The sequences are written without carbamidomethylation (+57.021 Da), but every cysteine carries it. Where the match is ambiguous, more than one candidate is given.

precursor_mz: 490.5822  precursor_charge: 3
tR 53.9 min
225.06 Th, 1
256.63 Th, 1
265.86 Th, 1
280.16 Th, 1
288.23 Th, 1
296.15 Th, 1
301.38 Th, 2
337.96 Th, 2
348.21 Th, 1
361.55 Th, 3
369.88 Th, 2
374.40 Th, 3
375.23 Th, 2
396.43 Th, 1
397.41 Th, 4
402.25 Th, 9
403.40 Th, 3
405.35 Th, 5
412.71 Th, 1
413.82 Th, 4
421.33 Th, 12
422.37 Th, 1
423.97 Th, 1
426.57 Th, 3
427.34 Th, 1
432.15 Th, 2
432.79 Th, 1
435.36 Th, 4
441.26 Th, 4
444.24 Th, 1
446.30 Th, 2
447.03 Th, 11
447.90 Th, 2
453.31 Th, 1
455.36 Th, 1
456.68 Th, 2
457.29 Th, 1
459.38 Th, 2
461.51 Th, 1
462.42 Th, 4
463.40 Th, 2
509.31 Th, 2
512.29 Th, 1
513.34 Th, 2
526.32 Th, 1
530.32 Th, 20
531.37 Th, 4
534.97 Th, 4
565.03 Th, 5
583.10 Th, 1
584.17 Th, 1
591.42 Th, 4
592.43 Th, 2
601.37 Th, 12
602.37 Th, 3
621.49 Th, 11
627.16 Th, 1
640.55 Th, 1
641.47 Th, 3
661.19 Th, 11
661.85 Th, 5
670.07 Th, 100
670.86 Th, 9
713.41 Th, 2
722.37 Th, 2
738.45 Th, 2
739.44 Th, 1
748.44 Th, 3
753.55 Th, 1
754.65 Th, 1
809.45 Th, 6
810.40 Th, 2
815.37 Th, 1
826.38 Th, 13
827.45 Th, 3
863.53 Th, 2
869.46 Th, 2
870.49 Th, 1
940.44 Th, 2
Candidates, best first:
- MPLHQDFAQNIR (99%)
Molecular formula: C64H100N20O18S; Precursor mass error: +0.2 ppm; Intensity explained: 58%; Cleavages seen: 8 of 11; From protein: Probable cytosol aminopeptidase (pepA, Q600J3); Precursor neutral mass: 1468.725 Da
Labelled peaks: 402.25 (y3), 530.32 (y4), 601.37 (y5), 748.44 (y6), 432.15 (y7++), 565.03 (y9++), 621.49 (y10++), 670.07 (y11++), 447.03 (y11+++), 722.37 (b6), 869.46 (b7), 435.36 (b7++), 534.97 (b9++), 513.34 (y4-NH3), 661.19 (y11-H2O++ or y11-NH3++), 403.40 (y3 13C), 531.37 (y4 13C), 602.37 (y5 13C), 870.49 (b7 13C)

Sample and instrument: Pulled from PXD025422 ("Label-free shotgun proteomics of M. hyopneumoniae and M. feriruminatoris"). The study's record names Mesomycoplasma hyopneumoniae 232 and Mycoplasma feriruminatoris. Whole-proteome label-free shotgun comparison of a slow-growing mycoplasma (M. hyopneumoniae) and a fast-growing one (M. feriruminatoris) to study proteome features linked to growth rate. Cells of each species were grown in their own medium, lysed with urea or SDS buffer, with two biological replicates per condition and species. Recorded for this sample: strain: 232; material: cells; medium: Hayflick medium without glucose with 0.5% sodium pyruvate; time: 48 h growth. Proteins were proteolysed with trypsin. Acquisition: CID on LTQ Orbitrap Velos. Fragments were measured at unit resolution, so match them within 0.5 m/z.